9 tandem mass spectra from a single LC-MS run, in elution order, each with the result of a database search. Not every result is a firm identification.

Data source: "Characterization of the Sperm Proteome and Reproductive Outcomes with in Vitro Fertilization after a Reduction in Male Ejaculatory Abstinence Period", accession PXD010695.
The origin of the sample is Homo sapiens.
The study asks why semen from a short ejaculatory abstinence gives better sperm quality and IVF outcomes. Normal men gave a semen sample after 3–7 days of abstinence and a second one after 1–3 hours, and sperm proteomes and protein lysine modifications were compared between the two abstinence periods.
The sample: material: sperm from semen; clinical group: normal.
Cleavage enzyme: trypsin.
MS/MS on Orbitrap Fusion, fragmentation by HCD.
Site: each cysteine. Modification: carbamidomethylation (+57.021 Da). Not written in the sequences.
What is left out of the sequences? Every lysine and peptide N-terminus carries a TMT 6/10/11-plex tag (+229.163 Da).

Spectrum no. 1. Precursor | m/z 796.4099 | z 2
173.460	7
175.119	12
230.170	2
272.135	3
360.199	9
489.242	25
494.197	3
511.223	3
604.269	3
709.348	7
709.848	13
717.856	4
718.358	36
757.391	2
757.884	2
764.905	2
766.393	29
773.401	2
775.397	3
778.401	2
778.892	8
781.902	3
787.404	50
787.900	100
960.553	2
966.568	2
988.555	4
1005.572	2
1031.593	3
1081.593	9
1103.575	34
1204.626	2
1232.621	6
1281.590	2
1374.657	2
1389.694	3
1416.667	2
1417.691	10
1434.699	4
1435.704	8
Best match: YKSEDEANR with a sodium ion in place of a proton (+21.982 Da) (unlocalised)
Confidence in the match: 0.90
Precursor neutral mass: 1590.805 Da
Peak identities:
- y1+, 175.119
- cleaved tag, 230.170
- y2-NH3+, 272.135
- y3+, 360.199
- y4+, 489.242
- y5+, 604.269
- b8++, 709.348
- parent-H2O++, 787.404
- parent-NH3++, 787.900
- a4+, 960.553
- b4+, 988.555
- b5+, 1103.575
- a6+, 1204.626
- b6+, 1232.621
- a8+, 1389.694
- b8+, 1417.691

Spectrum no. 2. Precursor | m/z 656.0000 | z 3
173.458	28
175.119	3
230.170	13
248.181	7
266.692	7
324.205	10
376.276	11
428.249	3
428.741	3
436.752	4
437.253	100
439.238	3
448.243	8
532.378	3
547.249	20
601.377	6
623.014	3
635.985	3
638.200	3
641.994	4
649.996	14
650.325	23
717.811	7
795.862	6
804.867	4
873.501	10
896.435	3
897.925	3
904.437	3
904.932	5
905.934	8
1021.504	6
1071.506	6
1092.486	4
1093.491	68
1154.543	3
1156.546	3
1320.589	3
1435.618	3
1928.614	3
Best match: CTLQHSDPEDRK and a sodium ion in place of a proton (+21.982 Da), position not fixed by the fragments
Confidence in the match: 0.40
Close rivals: something else (prob. 0.60)
Precursor neutral mass: 1964.978 Da
Peak identities:
- cleaved tag, 230.170
- y2++, 266.692
- y3++, 324.205
- y1+, 376.276
- y5-H2O++, 428.249
- y5-NH3++, 428.741
- y5++, 437.253
- y2+, 532.378
- b7++, 547.249
- parent-H2O+++, 649.996
- parent-NH3+++, 650.325
- b10++, 717.811
- b11++, 795.862
- y5+, 873.501
- b7+, 1093.491

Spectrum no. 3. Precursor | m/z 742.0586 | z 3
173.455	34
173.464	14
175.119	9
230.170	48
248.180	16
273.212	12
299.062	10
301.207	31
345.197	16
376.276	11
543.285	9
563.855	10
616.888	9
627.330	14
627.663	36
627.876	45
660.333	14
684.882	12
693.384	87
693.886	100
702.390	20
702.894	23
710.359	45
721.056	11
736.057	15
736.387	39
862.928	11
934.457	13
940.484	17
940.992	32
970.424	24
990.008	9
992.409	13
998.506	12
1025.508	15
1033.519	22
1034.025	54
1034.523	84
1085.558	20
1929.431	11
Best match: DHCNVDEKEIQK, carrying a sodium ion in place of a proton (+21.982 Da) at an undetermined site
Confidence in the match: 0.25
Close rivals: something else (prob. 0.75)
Precursor neutral mass: 2223.154 Da
Peak identities:
- cleaved tag, 230.170
- b1+, 345.197
- y1+, 376.276
- y11+++, 627.330
- y6++, 627.876
- parent-H2O+++, 736.057
- parent-NH3+++, 736.387
- y11++, 940.484
- y11++ 13C, 940.992
- b6+, 970.424

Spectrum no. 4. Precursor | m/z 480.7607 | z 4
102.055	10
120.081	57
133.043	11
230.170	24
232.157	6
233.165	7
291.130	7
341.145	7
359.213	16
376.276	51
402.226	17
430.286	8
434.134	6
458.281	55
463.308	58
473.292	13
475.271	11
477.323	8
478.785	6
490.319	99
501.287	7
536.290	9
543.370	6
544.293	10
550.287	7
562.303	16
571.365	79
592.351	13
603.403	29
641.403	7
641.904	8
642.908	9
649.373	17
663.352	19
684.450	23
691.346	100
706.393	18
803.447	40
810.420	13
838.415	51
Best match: EVILTN[Deamidated]GCPGGESK
Confidence in the match: 0.90
Close rivals: EVILTNGCPGGESK at M+1 (prob. 0.05)
The 1 Da shift has two readings: isotope or deamidation.
PTMs: deamidation on N6; Mass error: +3.2 ppm; Intensity explained: 48%; Cleavages seen: 10 of 13; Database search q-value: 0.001; Precursor neutral mass: 1919.014 Da
Peak identities under the best match:
- imm(E), 102.055
- imm(C(cam)), 133.043
- cleaved tag, 230.170
- y2++, 232.157
- PGGE internal, 341.145
- b1+, 359.213
- y1+, 376.276
- y6++, 402.226
- a2+, 430.286
- TN[Deamidated]GC internal, 434.134
- b2+, 458.281
- y2+, 463.308
- a3+, 543.370
- b3+, 571.365
- y3+, 592.351
- y4+, 649.373
- b4+, 684.450
- y5+, 706.393
- y6+, 803.447

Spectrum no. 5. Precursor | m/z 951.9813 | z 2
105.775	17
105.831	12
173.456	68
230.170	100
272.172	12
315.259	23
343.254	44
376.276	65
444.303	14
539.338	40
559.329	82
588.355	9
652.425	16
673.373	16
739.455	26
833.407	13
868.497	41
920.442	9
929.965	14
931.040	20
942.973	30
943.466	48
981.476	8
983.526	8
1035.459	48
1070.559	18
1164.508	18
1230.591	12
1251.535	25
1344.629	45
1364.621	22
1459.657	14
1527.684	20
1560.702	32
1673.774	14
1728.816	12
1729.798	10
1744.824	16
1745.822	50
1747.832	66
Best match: LTN[Deamidated]NCSDESLYK
Confidence in the match: 0.99
PTMs: deamidation on N3; Mass error: +1.8 ppm; Intensity explained: 72%; Cleavages seen: 11 of 11; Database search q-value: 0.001; Precursor neutral mass: 1901.948 Da
Peak identities:
- cleaved tag, 230.170
- a1+, 315.259
- b1+, 343.254
- y1+, 376.276
- b2+, 444.303
- y2+, 539.338
- b3+, 559.329
- y3+, 652.425
- b4+, 673.373
- y4+, 739.455
- b5+, 833.407
- y5+, 868.497
- b6+, 920.442
- parent-H2O++, 942.973
- parent-NH3++, 943.466
- y6+, 983.526
- b7+, 1035.459
- y7+, 1070.559
- b8+, 1164.508
- y8+, 1230.591
- b9+, 1251.535
- y9+, 1344.629
- b10+, 1364.621
- y10+, 1459.657
- b11+, 1527.684
- y11+, 1560.702

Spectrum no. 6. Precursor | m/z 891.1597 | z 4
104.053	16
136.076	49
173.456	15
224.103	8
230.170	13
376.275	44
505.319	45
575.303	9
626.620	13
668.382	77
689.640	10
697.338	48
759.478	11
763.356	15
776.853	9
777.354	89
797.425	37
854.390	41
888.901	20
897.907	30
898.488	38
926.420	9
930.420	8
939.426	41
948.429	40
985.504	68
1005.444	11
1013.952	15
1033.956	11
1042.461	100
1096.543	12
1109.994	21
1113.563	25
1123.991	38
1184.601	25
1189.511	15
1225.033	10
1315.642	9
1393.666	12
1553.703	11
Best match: GKDTCEEDCPGSTMGYMAQSTQ[Deamidated]YEK
Confidence in the match: 0.99
PTMs: deamidation on Q22; Mass error: +2.0 ppm; Intensity explained: 87%; Cleavages seen: 17 of 24; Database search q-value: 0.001; Precursor neutral mass: 3560.610 Da
Peak identities:
- imm(M), 104.053
- imm(Y), 136.076
- cleaved tag, 230.170
- y1+, 376.275
- y2+, 505.319
- b6++, 575.303
- y3+, 668.382
- b8++, 697.338
- b3+, 759.478
- b9++, 777.354
- y4+, 797.425
- b11++, 854.390
- b12-H2O++, 888.901
- b12++, 897.907
- b13-H2O++, 939.426
- b13++, 948.429
- y6+, 985.504
- b14-NH3++, 1005.444
- b14++, 1013.952
- b15-NH3++, 1033.956
- b15++, 1042.461
- y7-NH3+, 1096.543
- y7+, 1113.563
- b16++, 1123.991
- y8+, 1184.601
- b17++, 1189.511
- b18++, 1225.033
- y9+, 1315.642
- b8+, 1393.666
- b9+, 1553.703

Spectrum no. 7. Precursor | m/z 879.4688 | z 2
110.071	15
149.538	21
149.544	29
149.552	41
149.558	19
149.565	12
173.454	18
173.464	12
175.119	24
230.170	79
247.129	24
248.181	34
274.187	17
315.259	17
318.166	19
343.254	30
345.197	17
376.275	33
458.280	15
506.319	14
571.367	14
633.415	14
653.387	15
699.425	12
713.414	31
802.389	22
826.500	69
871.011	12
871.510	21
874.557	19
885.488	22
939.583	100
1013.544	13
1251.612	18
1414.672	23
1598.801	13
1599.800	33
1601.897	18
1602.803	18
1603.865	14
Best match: LYFAQVQMSGEVR at M+1
Confidence in the match: 0.75
Close rivals: something else (prob. 0.25)
Precursor neutral mass: 1756.923 Da (M+1 peak)
Peak identities:
- y1+, 175.119
- cleaved tag, 230.170
- y2+, 274.187
- a1+, 315.259
- b1+, 343.254
- b2+, 506.319
- b3+, 653.387
- y11+, 1251.612
- y12+, 1414.672

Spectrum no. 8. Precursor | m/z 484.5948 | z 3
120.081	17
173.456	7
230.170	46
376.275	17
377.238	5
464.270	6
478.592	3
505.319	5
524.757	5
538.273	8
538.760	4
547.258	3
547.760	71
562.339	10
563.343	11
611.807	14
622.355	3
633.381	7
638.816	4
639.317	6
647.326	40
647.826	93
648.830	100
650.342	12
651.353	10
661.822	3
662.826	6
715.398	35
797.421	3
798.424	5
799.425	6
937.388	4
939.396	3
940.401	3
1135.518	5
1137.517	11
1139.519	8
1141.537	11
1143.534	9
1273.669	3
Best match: unidentified
Precursor neutral mass: 1450.763 Da

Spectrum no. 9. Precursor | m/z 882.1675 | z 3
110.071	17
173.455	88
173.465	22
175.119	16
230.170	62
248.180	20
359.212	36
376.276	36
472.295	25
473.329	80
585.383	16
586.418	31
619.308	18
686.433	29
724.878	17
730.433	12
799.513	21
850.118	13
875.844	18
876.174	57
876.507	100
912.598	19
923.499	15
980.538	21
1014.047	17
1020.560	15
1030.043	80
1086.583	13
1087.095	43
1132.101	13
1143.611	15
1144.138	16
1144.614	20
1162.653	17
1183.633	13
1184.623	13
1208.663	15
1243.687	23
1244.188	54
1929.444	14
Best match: EILTLLQGVHQGAGFQDIPK, carrying a sodium ion in place of a proton (+21.982 Da) at an undetermined site
Confidence in the match: 0.90
Precursor neutral mass: 2643.481 Da
Peak identities:
- imm(H), 110.071
- cleaved tag, 230.170
- b1+, 359.212
- y1+, 376.276
- b2+, 472.295
- y2+, 473.329
- b3+, 585.383
- y3+, 586.418
- b4+, 686.433
- y11++, 724.878
- b5+, 799.513
- parent-H2O+++, 876.174
- parent-H2O+++ 13C, 876.507
- b6+, 912.598
- y15++, 923.499
- y6-H2O+, 980.538
- b17++, 1030.043
- b18++, 1086.583
- y18++, 1087.095
- y9+, 1183.633